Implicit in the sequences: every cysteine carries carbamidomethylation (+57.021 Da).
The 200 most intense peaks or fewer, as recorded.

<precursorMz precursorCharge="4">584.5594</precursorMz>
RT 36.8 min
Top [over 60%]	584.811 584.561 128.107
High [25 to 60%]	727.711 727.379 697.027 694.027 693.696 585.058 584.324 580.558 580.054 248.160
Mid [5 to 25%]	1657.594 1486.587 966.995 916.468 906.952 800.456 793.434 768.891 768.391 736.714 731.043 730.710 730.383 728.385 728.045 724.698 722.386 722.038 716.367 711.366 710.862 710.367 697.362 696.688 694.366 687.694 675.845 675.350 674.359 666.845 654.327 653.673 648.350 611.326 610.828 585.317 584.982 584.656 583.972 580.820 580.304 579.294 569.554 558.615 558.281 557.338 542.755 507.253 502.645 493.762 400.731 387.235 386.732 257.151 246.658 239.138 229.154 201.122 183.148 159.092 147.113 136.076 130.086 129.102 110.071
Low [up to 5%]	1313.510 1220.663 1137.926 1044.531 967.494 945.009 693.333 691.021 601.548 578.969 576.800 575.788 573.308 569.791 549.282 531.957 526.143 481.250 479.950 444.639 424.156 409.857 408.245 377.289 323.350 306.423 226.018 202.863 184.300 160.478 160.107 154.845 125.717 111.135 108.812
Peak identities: imm(H) (110.071); a1 (128.107); y1-H2O (129.102); y1-NH3 (130.086); y1 (147.113); imm(W) (159.092); internal SL (201.122); a2 (229.154); b2-H2O (239.138); y2 (248.160); b2 (257.151); b6^2 (400.731); b7^2 (493.762); b8-H2O^2 (549.282); b8^2 (558.281); precursor-H2O^4 (580.054); precursor-NH3^4 (580.304); precursor-NH3^4 M+1 (580.558); precursor^4 (584.561); precursor^4 M+1 (584.811); precursor^4 M+2 (585.058); y11^2 (610.828); y11^2 M+1 (611.326); b16^3 (653.673); y12-NH3^2 (666.845); y12^2 (675.350); y17^3 (693.696); y17^3 M+1 (694.027); y17^3 M+2 (694.366); b17^3 (696.688); b17^3 M+1 (697.027); b17^3 M+2 (697.362); y18^3 (727.379); y18^3 M+1 (727.711); y18^3 M+2 (728.045); y18^3 M+3 (728.385); b18^3 (730.383); y13^2 (768.391); y13^2 M+1 (768.891); b6 (800.456); b17^2 (1044.531); y11 (1220.663)
Candidates, best first: {"(ac)-ITHRIHWESASLLRSEETK": "strong, 90%"}
Mods: acetylation on the N-terminus
Formula: C102H163N31O32
Error: +0.2 ppm
Share of listed intensity explained: 68%
From protein: Complement C3 (C3, P01024)
Position in protein: 1307-1325
Taxon: Homo sapiens
Measured neutral mass: 2334.208 Da

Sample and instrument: The material is from Homo sapiens. The protease here was trypsin. Acquired with HCD fragmentation.